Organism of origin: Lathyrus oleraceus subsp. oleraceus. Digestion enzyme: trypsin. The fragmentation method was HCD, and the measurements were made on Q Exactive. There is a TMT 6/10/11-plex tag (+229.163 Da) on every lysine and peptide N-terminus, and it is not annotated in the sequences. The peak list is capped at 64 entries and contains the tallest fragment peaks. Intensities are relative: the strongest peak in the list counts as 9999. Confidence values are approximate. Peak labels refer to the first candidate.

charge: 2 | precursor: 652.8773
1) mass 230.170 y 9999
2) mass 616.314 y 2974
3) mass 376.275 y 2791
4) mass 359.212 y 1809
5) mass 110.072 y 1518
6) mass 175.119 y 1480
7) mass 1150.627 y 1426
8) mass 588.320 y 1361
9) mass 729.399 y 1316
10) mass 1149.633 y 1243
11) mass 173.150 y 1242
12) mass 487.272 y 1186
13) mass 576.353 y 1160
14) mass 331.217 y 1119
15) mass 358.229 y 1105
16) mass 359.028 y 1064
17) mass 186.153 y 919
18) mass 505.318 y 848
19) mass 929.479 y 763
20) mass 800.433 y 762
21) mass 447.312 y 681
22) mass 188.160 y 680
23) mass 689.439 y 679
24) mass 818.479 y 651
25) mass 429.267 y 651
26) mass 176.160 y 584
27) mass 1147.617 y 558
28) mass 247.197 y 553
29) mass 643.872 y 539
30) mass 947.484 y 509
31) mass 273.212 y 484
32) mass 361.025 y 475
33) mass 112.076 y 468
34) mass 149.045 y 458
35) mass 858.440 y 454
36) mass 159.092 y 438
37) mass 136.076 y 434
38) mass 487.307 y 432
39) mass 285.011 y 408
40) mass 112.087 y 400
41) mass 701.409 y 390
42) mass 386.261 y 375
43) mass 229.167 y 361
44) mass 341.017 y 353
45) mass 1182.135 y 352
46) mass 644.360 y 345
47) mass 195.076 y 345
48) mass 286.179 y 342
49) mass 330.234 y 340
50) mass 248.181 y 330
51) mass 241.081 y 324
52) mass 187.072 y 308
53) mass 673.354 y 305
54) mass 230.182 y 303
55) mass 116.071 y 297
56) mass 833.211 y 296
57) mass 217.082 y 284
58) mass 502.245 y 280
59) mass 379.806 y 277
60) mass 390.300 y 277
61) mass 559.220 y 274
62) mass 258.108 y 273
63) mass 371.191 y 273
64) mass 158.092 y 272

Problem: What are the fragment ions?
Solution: 376.275 (y1 +K), 505.318 (y2 +E), 576.353 (y3 +A), 689.439 (y4 +I), 818.479 (y5 +E), 359.212 (b1 +E), 487.272 (b2 +Q), 616.314 (b3 +E), 729.399 (b4 +I), 800.433 (b5 +A), 929.479 (b6 +E), 487.307 (y2-18), 331.217 (a1), 588.320 (a3), 643.872 (parent-18^2), 644.360 (parent-17^2), 371.191 (QEI internal), 230.170 (intact tag)

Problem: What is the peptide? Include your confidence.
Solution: EQEIAEK
Confidence: very high, 98%

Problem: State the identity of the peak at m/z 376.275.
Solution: The annotation at m/z 376.275 is y1, which stands for the last residue (K), charge 1+.

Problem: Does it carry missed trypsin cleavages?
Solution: Missed sites: 0.

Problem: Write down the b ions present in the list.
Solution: b1, b2, b3, b4, b5 and b6.